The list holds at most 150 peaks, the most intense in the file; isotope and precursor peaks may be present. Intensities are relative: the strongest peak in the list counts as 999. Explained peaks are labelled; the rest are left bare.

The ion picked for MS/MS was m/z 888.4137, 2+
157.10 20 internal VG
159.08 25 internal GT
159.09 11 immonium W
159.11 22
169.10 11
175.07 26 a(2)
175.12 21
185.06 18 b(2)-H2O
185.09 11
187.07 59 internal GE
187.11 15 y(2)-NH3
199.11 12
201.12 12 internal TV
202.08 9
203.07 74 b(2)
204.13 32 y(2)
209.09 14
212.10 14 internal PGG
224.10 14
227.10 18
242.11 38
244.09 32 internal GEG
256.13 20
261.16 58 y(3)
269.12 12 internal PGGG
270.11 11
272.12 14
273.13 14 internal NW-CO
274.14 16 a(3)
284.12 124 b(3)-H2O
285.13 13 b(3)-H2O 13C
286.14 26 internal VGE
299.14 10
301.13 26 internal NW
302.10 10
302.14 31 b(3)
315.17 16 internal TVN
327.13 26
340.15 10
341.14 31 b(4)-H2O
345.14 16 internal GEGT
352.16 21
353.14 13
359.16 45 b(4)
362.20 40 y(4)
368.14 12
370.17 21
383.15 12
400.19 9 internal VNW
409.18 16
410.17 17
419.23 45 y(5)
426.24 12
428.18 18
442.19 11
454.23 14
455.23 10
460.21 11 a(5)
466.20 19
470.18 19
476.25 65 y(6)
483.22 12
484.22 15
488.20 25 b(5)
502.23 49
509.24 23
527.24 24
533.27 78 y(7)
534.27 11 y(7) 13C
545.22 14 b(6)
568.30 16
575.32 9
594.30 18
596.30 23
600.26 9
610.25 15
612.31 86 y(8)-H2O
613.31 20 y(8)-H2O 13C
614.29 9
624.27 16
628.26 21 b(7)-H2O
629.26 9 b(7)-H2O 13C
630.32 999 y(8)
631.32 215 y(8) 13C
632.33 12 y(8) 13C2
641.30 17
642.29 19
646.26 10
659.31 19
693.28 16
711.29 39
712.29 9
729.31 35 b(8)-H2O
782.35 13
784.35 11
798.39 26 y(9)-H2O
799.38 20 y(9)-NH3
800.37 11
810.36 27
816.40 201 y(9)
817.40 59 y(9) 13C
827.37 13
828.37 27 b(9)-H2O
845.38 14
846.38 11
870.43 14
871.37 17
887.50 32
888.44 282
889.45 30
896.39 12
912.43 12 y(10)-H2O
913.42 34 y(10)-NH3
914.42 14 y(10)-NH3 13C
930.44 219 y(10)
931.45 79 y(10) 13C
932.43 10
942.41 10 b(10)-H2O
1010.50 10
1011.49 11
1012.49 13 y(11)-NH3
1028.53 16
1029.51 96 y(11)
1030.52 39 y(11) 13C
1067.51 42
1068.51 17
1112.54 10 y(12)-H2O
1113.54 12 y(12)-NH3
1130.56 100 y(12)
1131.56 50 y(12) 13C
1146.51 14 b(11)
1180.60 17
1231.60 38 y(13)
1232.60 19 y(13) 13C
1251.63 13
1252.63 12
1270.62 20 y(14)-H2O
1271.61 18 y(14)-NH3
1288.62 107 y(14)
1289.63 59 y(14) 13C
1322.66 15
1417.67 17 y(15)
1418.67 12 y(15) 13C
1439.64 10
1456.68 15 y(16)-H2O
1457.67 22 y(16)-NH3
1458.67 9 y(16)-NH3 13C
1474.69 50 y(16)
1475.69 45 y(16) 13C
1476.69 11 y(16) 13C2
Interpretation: N(deam)SVGEGTTVNWPGGGTGGK - 99%
Theoretical neutral mass: 1774.8122 Da
Precursor error: +0.4 ppm
Intensity explained: 72%
Backbone bonds with an ion: 16 of 18
Source protein: Phosphate-binding protein PstS (pstS, Q1LLB2)
Location: 179-197
Protein's organism: Cupriavidus metallidurans
Observed mass: 1774.813 Da

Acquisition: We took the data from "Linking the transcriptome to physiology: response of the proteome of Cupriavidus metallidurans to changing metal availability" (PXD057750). The sample was sourced from Cupriavidus metallidurans CH34. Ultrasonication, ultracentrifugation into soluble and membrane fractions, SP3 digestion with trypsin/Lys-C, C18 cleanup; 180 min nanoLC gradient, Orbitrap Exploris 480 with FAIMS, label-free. The sample: medium: Tris-buffered mineral salt medium with sodium gluconate. Digestion of the proteins employed trypsin. Instrument and fragmentation method: Orbitrap Exploris 480, HCD.